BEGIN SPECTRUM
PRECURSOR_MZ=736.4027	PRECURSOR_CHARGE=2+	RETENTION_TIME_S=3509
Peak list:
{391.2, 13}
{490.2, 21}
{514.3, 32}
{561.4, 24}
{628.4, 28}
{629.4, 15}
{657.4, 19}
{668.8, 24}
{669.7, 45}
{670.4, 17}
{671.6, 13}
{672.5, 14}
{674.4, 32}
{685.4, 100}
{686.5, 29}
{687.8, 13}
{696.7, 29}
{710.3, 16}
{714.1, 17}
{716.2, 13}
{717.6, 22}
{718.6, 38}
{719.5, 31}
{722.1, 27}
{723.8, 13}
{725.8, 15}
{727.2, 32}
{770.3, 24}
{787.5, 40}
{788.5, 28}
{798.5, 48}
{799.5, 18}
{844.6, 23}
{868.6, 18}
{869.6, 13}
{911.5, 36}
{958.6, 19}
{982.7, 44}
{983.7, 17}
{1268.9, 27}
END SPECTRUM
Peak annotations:
514.3 y5
628.4 y6 +N
685.4 y7 +G
798.5 y8 +L
911.5 y9 +L
982.7 y10 +A
391.2 b3 +M[Dioxidation]IN
490.2 b4 +V
561.4 b5 +A
674.4 b6 +L
787.5 b7 +L
844.6 b8 +G
958.6 b9 +N
1268.9 b12 +PNV
657.4 b6-17
770.3 b7-17
727.2 parent-18(2+)
629.4 y6 iso1
686.5 y7 iso1
799.5 y8 iso1
983.7 y10 iso1
Proposed peptide: M[Dioxidation]INVALLGNPNVGK
Match probability: 85%
Mods: dioxidation on M1 | Formula: C63H110N18O20S | Precursor mass error: +3.0 ppm | Explained intensity: 61% | Bond coverage: 8 of 13 | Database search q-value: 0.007 | Protein: Ferrous iron transport protein B (feoB2, Q180B7) | Species: Clostridioides difficile | Observed mass: 1470.791 Da

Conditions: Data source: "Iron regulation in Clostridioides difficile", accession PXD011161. Biological source: Clostridioides difficile 050-P50-2011. Conditions of this sample: material: cells (cytoplasmic proteome); genotype: wild type; treatment: high iron; dose: 15 µM iron; time: exponential growth phase; medium: Clostridium difficile minimal medium (CDMM). Digested with trypsin. The spectra come from LTQ Orbitrap Elite, and fragmentation was by CID. The fragment scans are low resolution (about ±0.5 m/z).